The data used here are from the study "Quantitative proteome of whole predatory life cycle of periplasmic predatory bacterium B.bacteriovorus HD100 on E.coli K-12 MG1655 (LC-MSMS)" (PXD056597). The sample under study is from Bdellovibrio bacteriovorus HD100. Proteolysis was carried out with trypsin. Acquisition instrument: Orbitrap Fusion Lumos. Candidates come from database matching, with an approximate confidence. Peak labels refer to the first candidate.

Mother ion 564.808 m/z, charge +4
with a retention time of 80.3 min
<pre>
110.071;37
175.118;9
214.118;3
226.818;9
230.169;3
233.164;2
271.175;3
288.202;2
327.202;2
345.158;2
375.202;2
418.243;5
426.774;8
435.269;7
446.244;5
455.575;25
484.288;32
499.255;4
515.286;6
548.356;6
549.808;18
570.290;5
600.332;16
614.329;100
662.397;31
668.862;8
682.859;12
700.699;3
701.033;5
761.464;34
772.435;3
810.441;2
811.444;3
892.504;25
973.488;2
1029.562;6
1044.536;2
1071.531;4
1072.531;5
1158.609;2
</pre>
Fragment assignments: 175.12 y1 +R | 288.20 y2 +I | 435.27 y3 +F | 548.36 y4 +I | 662.40 y5 +N | 761.46 y6 +V | 892.50 y7 +M | 1029.56 y8 +H | 515.29 y8(2+) | 1158.61 y9 +E | 426.77 b2(2+) +(+304.21)-K(+304.21)D | 484.29 b3(2+) +D | 549.81 b4(2+) +M | 614.33 b5(2+) +E | 682.86 b6(2+) +H | 455.58 b6(3+) | 499.26 b7(3+) +M | 570.29 b9(3+) +VN | 271.18 y2-17 | 418.24 y3-17 | 214.12 internal-VN | 327.20 internal-VNI | 345.16 internal-MVN | 375.20 internal-NIF | 110.07 imm. H
Proposed sequence: (+304.21)-K(+304.21)DDMEHMVNIFIR
Confidence: 99%
Explained intensity: 84%
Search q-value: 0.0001
Taxon: Bdellovibrio bacteriovorus